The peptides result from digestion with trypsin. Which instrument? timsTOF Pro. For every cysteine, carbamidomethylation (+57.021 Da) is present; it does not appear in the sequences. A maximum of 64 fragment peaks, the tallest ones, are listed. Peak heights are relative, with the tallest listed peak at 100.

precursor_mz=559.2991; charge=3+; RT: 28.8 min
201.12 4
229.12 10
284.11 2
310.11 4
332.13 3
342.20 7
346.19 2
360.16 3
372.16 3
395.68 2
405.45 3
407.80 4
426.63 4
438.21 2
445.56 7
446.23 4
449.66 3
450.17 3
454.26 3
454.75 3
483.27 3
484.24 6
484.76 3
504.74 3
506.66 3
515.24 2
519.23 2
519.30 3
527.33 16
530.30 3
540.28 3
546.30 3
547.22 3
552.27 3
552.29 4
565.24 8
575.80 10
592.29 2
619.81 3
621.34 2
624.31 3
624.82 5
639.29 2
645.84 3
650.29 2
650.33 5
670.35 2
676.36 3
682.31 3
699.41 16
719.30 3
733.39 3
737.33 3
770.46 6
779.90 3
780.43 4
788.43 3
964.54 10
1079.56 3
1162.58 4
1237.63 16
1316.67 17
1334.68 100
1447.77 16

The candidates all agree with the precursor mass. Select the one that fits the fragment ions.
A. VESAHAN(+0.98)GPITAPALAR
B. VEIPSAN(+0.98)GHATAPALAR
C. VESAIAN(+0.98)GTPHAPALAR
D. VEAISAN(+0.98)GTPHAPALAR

B, which is VEIPSAN(+0.98)GHATAPALAR. b and y ions with a match: 4 for A, 13 for B, 3 for C and 3 for D.

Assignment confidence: very high, 99%
Peak annotations:
m/z 201.12: a2
m/z 229.12: b2
m/z 310.11: internal N(+0.98)GH
m/z 342.20: b3
m/z 445.56: y14+++
m/z 454.26: y9++
m/z 527.33: y5
m/z 540.28: y11++
m/z 565.24: internal PSAN(+0.98)GH
m/z 575.80: y12++
m/z 650.33: b14-H2O++
m/z 699.41: y7
m/z 770.46: y8
m/z 779.90: y16-H2O++
m/z 964.54: y10
m/z 1079.56: y11
m/z 1237.63: y13
m/z 1316.67: y14-H2O
m/z 1334.68: y14
m/z 1447.77: y15